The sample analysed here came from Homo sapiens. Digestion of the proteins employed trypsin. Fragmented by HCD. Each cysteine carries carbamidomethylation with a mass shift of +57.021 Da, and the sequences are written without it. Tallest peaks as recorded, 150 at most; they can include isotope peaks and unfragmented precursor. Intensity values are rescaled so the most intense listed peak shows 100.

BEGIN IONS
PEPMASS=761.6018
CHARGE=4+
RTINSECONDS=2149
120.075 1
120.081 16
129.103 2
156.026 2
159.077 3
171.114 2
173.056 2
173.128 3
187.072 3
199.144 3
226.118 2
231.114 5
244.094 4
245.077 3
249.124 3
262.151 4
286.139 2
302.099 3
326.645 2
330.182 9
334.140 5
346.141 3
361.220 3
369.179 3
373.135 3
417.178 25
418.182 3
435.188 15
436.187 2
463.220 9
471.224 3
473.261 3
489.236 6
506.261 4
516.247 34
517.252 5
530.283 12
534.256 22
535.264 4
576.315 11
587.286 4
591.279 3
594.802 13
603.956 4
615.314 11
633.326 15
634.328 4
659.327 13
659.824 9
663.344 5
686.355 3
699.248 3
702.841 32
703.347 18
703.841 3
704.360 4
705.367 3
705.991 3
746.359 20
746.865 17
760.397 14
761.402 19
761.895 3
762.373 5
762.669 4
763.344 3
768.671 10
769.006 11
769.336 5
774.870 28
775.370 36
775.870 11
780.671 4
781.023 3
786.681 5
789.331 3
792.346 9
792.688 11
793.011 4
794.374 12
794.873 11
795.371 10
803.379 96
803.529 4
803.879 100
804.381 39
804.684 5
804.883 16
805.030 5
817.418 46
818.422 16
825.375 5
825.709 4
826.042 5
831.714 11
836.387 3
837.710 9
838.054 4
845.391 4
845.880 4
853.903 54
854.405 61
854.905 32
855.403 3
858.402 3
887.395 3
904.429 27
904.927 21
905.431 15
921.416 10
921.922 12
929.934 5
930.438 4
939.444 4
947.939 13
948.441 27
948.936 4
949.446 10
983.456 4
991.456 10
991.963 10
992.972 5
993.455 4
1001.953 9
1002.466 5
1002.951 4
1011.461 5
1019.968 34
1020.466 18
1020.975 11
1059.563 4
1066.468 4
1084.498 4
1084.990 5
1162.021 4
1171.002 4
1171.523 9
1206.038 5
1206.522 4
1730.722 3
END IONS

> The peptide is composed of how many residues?
32 residues.

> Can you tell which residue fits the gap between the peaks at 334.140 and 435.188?
The peaks are 101.048 apart, matching threonine (T) with residue mass 101.048.

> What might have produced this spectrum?
ADFTVVAGDEGSSTTGGSSEENKGPSGSAVSR
Confidence: 0.99

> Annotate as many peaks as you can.
262.151 is y2, 361.220 is y3, 576.315 is y6, 663.344 is y7, 817.418 is y9, 473.261 is y10++, 1059.563 is y11, 530.283 is y11++, 594.802 is y12++, 659.327 is y13++, 702.841 is y14++, 746.359 is y15++, 774.870 is y16++, 803.379 is y17++, 853.903 is y18++, 904.429 is y19++, 947.939 is y20++, 991.456 is y21++, 1019.968 is y22++, 1084.498 is y23++, 780.671 is y25+++, 1206.038 is y26++, 187.072 is b2, 334.140 is b3, 435.188 is b4, 534.256 is b5, 633.326 is b6, 704.360 is b7, 794.374 is y17-H2O++, 845.391 is y18-NH3++, 1011.461 is y22-NH3++, 417.178 is b4-H2O, 516.247 is b5-H2O, 615.314 is b6-H2O, 686.355 is b7-H2O, 858.402 is b9-H2O, 159.077 is a2, 506.261 is a5, 171.114 is internal-VA, 173.056 is internal-GD, 199.144 is internal-VV, 231.114 is internal-FT-H2O, 244.094 is internal-EN, 245.077 is internal-DE, 249.124 is internal-FT, 302.099 is internal-GDE, 373.135 is internal-EEN, 463.220 is internal-DFTV, 120.081 is imm. F, 418.182 is b4-H2O iso1, 436.187 is b4 iso1, 517.252 is b5-H2O iso1, 535.264 is b5 iso1, 634.328 is b6 iso1, 659.824 is y13++ iso1, 703.347 is y14++ iso1, 705.367 is b7 iso1, 746.865 is y15++ iso1, 775.370 is y16++ iso1, 775.870 is y16++ iso2, 794.873 is y17-H2O++ iso1, 795.371 is y17-H2O++ iso2, 803.879 is y17++ iso1, 804.381 is y17++ iso2, 804.883 is y17++ iso3, 818.422 is y9 iso1, 854.405 is y18++ iso1, 854.905 is y18++ iso2, 855.403 is y18++ iso3, 904.927 is y19++ iso1, 905.431 is y19++ iso2, 948.441 is y20++ iso1, 948.936 is y20++ iso2, 991.963 is y21++ iso1, 1020.466 is y22++ iso1, 1020.975 is y22++ iso2, 1084.990 is y23++ iso1

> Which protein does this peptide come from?
DNA ligase 3 (LIG3, P49916), residues 836 to 867.

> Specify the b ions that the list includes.
b2, b3, b4, b5, b6 and b7.

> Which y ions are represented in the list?
y2, y3, y6, y7, y9, y10, y11, y12, y13, y14, y15, y16, y17, y18, y19, y20, y21, y22, y23, y25 and y26.

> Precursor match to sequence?
From the calculated m/z, 761.5985, an error of +4.3 ppm follows.